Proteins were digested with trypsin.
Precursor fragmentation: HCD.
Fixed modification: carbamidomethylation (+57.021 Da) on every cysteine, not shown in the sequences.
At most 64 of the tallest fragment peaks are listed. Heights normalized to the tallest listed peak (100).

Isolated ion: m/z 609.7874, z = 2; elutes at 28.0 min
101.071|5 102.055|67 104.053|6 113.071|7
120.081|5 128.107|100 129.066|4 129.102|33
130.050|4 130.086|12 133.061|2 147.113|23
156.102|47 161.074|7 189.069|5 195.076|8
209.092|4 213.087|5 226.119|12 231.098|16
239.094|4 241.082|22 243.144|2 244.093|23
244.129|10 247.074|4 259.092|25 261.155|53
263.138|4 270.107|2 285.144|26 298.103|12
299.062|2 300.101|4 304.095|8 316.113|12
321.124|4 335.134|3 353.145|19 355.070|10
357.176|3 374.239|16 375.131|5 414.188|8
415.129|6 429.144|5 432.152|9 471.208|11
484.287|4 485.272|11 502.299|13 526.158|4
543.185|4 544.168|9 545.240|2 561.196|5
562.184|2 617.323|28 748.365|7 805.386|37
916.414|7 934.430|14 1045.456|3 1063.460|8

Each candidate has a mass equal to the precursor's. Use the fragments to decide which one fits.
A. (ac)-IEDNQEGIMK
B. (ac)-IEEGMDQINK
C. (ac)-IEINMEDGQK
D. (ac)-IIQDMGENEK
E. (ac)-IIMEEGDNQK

Answer: B
Matches among the b and y ions: 5 for A, 12 for B, 5 for C, 3 for D and 3 for E.

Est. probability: 0.99
Fragment matches: 101.071 [Imm-Q] | 102.055 [Imm-E] | 104.053 [Imm-M] | 128.107 [a(1)] | 129.102 [y(1)-H2O] | 130.086 [y(1)-NH3] | 147.113 [y(1)] | 156.102 [b(1)] | 161.074 [GM-CO internal] | 189.069 [GM internal] | 231.098 [EE-CO internal] | 241.082 [EE-H2O internal] | 243.144 [y(2)-H2O] | 244.093 [DQ internal] | 244.129 [y(2)-NH3] | 247.074 [MD internal] | 259.092 [EE internal] | 261.155 [y(2)] | 285.144 [b(2)] | 298.103 [EEG-H2O internal] | 304.095 [GMD internal] | 316.113 [EEG internal] | 357.176 [DQI internal] | 374.239 [y(3)] | 375.131 [MDQ internal] | 414.188 [b(3)] | 432.152 [GMDQ internal] | 471.208 [b(4)] | 484.287 [y(4)-H2O] | 485.272 [y(4)-NH3] | 502.299 [y(4)] | 617.323 [y(5)] | 748.365 [y(6)] | 805.386 [y(7)] | 916.414 [y(8)-H2O] | 934.430 [y(8)] | 1045.456 [y(9)-H2O]